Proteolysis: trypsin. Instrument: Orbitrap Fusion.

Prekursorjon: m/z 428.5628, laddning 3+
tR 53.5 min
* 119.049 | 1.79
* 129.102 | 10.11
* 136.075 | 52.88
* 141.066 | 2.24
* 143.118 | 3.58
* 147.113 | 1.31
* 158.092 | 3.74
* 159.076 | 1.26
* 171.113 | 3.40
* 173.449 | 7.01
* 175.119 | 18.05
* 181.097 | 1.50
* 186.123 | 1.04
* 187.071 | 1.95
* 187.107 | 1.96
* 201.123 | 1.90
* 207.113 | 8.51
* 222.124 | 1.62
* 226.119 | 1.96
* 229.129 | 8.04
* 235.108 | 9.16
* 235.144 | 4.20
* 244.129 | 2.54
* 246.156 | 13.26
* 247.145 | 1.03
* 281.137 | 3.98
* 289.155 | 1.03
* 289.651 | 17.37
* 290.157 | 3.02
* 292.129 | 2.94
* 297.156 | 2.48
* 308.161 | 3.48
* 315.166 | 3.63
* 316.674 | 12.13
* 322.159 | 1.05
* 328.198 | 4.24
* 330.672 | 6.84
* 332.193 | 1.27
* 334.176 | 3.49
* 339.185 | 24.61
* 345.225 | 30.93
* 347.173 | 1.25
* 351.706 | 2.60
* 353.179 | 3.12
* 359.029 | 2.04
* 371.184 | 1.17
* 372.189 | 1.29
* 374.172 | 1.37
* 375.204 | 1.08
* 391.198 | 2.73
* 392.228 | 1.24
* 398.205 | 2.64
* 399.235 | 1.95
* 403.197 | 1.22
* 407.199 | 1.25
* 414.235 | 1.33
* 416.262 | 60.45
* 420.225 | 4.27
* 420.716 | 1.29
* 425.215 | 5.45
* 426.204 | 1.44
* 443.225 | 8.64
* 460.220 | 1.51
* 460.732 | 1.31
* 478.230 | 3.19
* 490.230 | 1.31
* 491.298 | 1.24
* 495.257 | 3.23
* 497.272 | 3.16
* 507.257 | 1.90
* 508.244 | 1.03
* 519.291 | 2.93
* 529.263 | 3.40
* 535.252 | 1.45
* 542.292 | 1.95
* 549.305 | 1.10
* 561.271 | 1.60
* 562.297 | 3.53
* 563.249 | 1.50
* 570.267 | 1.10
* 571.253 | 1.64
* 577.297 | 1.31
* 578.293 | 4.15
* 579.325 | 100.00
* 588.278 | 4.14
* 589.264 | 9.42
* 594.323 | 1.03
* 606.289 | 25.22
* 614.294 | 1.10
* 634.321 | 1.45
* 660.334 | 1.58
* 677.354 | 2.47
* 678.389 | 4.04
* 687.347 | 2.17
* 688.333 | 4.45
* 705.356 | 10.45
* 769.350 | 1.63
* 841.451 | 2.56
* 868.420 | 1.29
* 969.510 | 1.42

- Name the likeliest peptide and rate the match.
  ADKQYVYAVAR
Certainty: almost certain

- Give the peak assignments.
  136.08: imm Y, 143.12: int(AV-CO), 158.09: y_1-NH3, 159.08: a_2, 171.11: int(AV), 175.12: y_1, 187.07: b_2, 207.11: int(YA-CO), 229.13: y_2-NH3, 235.11: int(YA), 244.13: int(DK), 246.16: y_2, 292.13: int(QY), 297.16: b_3-H2O, 315.17: b_3, 328.20: y_3-NH3, 334.18: int(VYA), 345.23: y_3, 353.18: b_6++, 372.19: int(DKQ), 391.20: int(QYV), 399.24: y_4-NH3, 416.26: y_4, 420.23: int(KQY), 425.22: b_4-H2O, 426.20: int(YVY), 443.23: b_4, 519.29: int(KQYV), 535.25: int(DKQY), 549.31: y_9++, 562.30: y_5-NH3, 578.29: a_5, 579.33: y_5, 588.28: b_5-H2O, 589.26: b_5-NH3, 606.29: b_5, 678.39: y_6, 687.35: b_6-H2O, 688.33: b_6-NH3, 705.36: b_6, 841.45: y_7, 868.42: b_7, 969.51: y_8